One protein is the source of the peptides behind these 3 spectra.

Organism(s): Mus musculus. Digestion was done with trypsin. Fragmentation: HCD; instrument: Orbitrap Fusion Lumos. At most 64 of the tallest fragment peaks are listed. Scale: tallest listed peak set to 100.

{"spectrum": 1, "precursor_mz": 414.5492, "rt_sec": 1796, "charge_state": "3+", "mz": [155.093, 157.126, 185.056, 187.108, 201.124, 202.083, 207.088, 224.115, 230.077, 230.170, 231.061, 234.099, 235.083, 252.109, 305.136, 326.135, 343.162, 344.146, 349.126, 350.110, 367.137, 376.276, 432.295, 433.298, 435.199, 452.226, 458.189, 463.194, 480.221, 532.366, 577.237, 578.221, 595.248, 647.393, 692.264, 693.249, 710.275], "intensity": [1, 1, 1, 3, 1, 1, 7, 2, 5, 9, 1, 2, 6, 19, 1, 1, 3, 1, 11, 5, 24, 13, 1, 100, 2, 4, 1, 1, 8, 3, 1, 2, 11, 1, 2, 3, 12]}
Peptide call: HNDLDDVGK[TMT6plex]
Confidence in the match: 0.99
Alternatives: none
Peak labels: {"202.083": "internal-ND-28", "224.115": "a2", "230.077": "internal-ND", "230.170": "cleaved tag", "231.061": "internal-DD", "234.099": "b2-18", "235.083": "b2-17", "252.109": "b2", "343.162": "internal-NDL", "344.146": "internal-DLD", "349.126": "b3-18", "350.110": "b3-17", "367.137": "b3", "376.276": "y1", "433.298": "y2", "452.226": "a4", "458.189": "internal-NDLD", "463.194": "b4-17", "480.221": "b4", "532.366": "y3", "577.237": "b5-18", "578.221": "b5-17", "595.248": "b5", "647.393": "y4", "692.264": "b6-18", "693.249": "b6-17", "710.275": "b6"}

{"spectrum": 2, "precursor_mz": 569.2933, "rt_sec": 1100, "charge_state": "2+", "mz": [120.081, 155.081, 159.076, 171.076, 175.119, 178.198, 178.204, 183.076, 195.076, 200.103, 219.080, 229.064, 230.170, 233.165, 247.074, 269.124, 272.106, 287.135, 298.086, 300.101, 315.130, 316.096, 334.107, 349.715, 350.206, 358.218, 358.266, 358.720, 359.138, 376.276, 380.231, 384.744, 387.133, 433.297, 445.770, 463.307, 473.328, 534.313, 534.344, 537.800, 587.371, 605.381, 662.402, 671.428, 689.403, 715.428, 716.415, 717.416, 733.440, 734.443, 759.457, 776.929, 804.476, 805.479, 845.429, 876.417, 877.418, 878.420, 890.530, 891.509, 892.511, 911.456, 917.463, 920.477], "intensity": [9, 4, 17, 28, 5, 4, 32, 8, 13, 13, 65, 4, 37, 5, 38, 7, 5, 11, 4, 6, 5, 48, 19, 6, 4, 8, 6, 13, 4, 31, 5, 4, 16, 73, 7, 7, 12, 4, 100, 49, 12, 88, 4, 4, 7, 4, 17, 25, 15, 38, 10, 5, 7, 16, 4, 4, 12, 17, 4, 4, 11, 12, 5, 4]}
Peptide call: DMSAQATGK[TMT6plex]
Confidence in the match: 0.99
Alternatives: none
Peak labels: {"159.076": "internal-SA", "200.103": "internal-AQ", "219.080": "a2", "229.064": "b2-18", "230.170": "cleaved tag", "247.074": "b2", "269.124": "internal-SAQ-18", "287.135": "internal-SAQ", "316.096": "b3-18", "334.107": "b3", "358.218": "y5-18(2+)", "358.266": "y1-18", "376.276": "y1", "387.133": "b4-18", "433.297": "y2", "534.344": "y3", "587.371": "y4-18", "605.381": "y4", "715.428": "y5-18", "716.415": "y5-17", "733.440": "y5", "804.476": "y6", "891.509": "y7"}

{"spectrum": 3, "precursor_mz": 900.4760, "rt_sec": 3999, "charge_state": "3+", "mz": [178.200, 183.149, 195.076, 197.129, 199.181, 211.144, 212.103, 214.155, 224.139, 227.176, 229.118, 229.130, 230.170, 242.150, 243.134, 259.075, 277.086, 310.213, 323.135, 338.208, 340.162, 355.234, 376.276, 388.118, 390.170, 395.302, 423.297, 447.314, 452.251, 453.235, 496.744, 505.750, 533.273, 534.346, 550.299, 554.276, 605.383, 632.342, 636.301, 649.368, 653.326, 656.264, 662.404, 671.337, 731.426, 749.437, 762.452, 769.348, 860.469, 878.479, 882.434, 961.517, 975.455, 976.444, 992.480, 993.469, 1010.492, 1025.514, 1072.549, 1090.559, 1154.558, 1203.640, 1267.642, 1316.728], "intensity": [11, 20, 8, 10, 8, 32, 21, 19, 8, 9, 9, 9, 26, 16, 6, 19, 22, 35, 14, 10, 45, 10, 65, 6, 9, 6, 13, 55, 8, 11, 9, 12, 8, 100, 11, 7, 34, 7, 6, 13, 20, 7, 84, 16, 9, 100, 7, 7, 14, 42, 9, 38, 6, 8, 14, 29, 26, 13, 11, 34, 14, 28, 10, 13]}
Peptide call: QLIDSNPNQPLVILEM[Oxidation]ESGASAK[TMT6plex]
Confidence in the match: 0.99
Alternatives: none
Peak labels: {"183.149": "internal-PL-28", "199.181": "internal-LI-28", "211.144": "internal-PL", "212.103": "internal-NP", "214.155": "a2", "224.139": "b2-18", "227.176": "internal-LI", "229.118": "internal-ID", "230.170": "cleaved tag", "242.150": "b2", "243.134": "internal-LE", "259.075": "internal-EM[Oxidation]-18", "277.086": "internal-EM[Oxidation]", "310.213": "internal-PLV", "338.208": "b3-17", "340.162": "internal-PNQ", "355.234": "b3", "376.276": "y1", "390.170": "internal-LEM[Oxidation]", "423.297": "internal-PLVI", "447.314": "y2", "452.251": "b4-18", "453.235": "b4-17", "534.346": "y3", "550.299": "internal-PNQPL", "605.383": "y4", "649.368": "internal-PNQPLV", "653.326": "b6-18", "662.404": "y5", "671.337": "b6", "731.426": "y6-18", "749.437": "y6", "860.469": "y7-18", "878.479": "y7", "882.434": "b8", "961.517": "y8-64", "992.480": "b9-18", "993.469": "b9-17", "1010.492": "b9", "1025.514": "y8", "1090.559": "y9-64", "1154.558": "y9", "1203.640": "y10-64", "1267.642": "y10", "1316.728": "y11-64"}

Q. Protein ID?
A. Alanine--tRNA ligase, cytoplasmic (Aars1, Q8BGQ7).

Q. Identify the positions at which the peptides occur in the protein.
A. HNDLDDVGK (82-90), QLIDSNPNQPLVILEMESGASAK (847-869), DMSAQATGK (935-943).

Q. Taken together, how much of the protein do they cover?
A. Together they cover 41 out of 968 residues (4%).